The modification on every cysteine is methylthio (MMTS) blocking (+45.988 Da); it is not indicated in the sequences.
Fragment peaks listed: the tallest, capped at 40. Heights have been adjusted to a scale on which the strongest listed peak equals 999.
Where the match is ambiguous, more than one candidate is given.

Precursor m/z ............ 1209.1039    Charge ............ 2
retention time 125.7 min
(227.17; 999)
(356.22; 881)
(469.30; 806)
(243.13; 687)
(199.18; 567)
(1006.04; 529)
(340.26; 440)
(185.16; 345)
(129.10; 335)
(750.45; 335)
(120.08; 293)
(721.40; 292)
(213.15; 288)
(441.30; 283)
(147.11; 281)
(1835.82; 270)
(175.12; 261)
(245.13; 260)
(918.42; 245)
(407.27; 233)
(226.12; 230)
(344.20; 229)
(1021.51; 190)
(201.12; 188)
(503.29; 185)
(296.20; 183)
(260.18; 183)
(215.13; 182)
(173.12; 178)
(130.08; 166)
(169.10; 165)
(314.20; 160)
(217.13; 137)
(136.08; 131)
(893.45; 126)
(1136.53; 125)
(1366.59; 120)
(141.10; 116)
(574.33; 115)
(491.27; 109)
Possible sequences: {"LILELPAGMLDDDQGDFAGTAVR": "near certain"}
PTMs: none | Formula: C105H169N27O36S | Theoretical neutral mass: 2416.1944 Da | Backbone bonds with an ion: 12 of 22 | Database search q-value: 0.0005 | Measured neutral mass: 2416.193 Da | Stretches of unproven order: P6-L10, G15-D16, G19-V22
What each peak is:
y1	175.12
y5	503.29
y6	574.33
y7	721.40
y9	893.45
y10	1021.51
y11	1136.53
y13	1366.59
y18	1835.82
y18++	918.42
b2	227.17
b3	340.26
b4	469.30
a4	441.30
internal PAG	226.12
internal ILE	356.22
imm F	120.08

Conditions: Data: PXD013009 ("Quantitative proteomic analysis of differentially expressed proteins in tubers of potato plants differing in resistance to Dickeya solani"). Sample source (organism): Solanum tuberosum. The digestion used trypsin. These spectra were measured on Q Exactive.